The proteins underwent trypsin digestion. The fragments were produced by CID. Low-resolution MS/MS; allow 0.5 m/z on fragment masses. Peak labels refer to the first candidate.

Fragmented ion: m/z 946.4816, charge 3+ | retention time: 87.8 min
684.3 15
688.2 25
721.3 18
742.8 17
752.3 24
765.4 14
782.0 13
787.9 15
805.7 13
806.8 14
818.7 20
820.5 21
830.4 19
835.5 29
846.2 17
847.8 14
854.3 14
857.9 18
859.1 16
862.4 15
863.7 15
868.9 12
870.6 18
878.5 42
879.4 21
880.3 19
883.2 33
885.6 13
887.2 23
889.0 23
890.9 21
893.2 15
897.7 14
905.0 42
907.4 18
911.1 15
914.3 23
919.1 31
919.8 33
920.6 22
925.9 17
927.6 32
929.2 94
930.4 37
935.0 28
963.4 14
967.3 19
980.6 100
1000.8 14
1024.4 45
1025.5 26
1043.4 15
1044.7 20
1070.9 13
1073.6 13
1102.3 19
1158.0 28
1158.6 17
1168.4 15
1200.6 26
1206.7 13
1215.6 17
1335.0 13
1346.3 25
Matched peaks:
  980.6 y18++
  1024.4 y9+
  878.5 b7+
  883.2 y16++
  1025.5 y9+ iso1
  1346.3 b24++
  879.4 b7+ iso1
  820.5 y7+
  1044.7 y19++
  721.3 y6+
  907.4 b16++
Proposed peptide: IFYVLNQPPEVWNGGVGFVSQDMIK - 0.90
Modified residues: none
Monoisotopic mass: 2836.4258 Da
Intensity explained: 25%
Bond coverage: 7 of 24
Precursor neutral mass: 2836.423 Da
Order not fixed by the main ion series: I1-N6, E10-V16, G17-F18, S20-I24